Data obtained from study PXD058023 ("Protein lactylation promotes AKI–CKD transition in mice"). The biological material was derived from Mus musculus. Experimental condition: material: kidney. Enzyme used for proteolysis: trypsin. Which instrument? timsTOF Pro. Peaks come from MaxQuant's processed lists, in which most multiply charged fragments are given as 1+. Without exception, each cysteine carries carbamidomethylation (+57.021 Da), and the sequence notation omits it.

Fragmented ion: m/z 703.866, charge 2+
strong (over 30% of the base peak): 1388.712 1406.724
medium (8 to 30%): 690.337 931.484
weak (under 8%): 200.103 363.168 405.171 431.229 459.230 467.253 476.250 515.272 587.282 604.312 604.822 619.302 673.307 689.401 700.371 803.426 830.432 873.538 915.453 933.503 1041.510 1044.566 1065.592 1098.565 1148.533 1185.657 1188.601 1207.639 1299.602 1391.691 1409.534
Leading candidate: QAYIQLAK[hydroxyisobutyryl]DDR
Probability correct: 90%
Chemical formula: C61H99N17O21 | Monoisotopic mass: 1405.7201 Da | Explained intensity: 72% | Cleavages seen: 7 of 10 | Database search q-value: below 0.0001 | Source protein: Transcription factor A, mitochondrial (Tfam, P40630) | Residues: 197-207 | Precursor neutral mass: 1405.717 Da | Stretches of unproven order: Q1-A2, D9-R11
Fragment ions:
mz,ion
405.171,y3 +DDR
619.302,y4 +K[hydroxyisobutyryl]
690.337,y5 +A
803.426,y6 +L
931.484,y7 +Q
1044.566,y8 +I
1207.639,y9 +Y
200.103,b2 +QA
363.168,b3 +Y
476.250,b4 +I
604.312,b5 +Q
673.307,y5-NH3
459.230,b4-NH3
587.282,b5-NH3
700.371,b6-NH3
1406.724,parent